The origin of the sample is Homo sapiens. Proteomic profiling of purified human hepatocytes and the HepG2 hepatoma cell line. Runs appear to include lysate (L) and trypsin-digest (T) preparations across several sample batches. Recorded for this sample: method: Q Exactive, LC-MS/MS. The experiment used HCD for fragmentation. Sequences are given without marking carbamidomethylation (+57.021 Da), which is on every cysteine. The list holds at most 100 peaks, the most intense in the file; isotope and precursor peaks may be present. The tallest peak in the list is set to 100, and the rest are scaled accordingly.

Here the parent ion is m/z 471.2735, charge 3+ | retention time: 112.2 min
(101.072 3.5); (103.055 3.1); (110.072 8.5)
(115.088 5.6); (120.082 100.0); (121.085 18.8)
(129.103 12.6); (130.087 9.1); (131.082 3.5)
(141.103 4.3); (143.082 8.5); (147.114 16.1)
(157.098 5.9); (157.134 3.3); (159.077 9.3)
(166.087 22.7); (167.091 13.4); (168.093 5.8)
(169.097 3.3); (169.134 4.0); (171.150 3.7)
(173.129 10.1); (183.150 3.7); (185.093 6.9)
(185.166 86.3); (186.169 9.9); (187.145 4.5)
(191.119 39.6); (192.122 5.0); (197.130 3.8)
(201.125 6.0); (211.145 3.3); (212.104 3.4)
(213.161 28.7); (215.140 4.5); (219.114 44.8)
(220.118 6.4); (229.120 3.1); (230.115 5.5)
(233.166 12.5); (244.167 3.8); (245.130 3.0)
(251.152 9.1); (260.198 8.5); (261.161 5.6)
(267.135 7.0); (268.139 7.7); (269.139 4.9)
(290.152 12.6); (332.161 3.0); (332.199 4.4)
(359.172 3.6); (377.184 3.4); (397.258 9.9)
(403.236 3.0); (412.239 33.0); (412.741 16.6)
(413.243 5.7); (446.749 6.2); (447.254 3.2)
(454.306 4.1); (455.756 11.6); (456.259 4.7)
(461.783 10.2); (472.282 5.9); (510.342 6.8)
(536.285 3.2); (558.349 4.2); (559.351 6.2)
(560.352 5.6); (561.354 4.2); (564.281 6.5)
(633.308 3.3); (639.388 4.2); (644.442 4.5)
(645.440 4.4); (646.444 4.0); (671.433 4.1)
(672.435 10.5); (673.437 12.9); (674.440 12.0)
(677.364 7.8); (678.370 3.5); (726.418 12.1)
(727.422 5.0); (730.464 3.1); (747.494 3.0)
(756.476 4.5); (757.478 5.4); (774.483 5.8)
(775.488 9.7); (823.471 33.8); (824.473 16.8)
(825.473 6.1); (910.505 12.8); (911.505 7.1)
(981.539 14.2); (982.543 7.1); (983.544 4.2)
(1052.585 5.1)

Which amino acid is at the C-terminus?
Lysine, i.e. K.

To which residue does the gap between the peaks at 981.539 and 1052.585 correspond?
The difference is 71.046, which corresponds to alanine (A), residue mass 71.037.

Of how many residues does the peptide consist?
The peptide is 13 residues long.

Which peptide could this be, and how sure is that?
1) VLFAASPSELHLK, probability 0.99

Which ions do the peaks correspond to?
147.114 [y1 +K], 260.198 [y2 +L], 397.258 [y3 +H], 510.342 [y4 +L], 639.388 [y5 +E], 726.418 [y6 +S], 823.471 [y7 +P], 412.239 [y7^2+], 910.505 [y8 +S], 455.756 [y8^2+], 981.539 [y9 +A], 1052.585 [y10 +A], 213.161 [b2 +VL], 129.103 [y1-H2O], 130.087 [y1-NH3], 403.236 [y7-H2O^2+], 446.749 [y8-H2O^2+], 185.166 [a2], 115.088 [internal AA-CO], 131.082 [internal AS-CO], 143.082 [internal AA], 157.098 [internal SP-CO], 159.077 [internal AS], 185.093 [internal SP], 191.119 [internal FA-CO], 212.104 [internal AAS-H2O], 219.114 [internal FA], 230.115 [internal AAS], 233.166 [internal LF-CO], 251.152 [internal LH], 261.161 [internal LF], 290.152 [internal FAA], 332.199 [internal LFA], 377.184 [internal FAAS], 564.281 [internal PSELH], 677.364 [internal PSELHL], 110.072 [immonium H], 120.082 [immonium F], 121.085 [immonium F isotope], 186.169 [a2 isotope], 192.122 [internal FA-CO isotope], 220.118 [internal FA isotope], 412.741 [y7^2+ isotope], 413.243 [y7^2+ 2nd isotope], 447.254 [y8-H2O^2+ isotope], 456.259 [y8^2+ isotope], 678.370 [internal PSELHL isotope], 727.422 [y6 isotope], 824.473 [y7 isotope], 825.473 [y7 2nd isotope], 911.505 [y8 isotope], 982.543 [y9 isotope], 983.544 [y9 2nd isotope]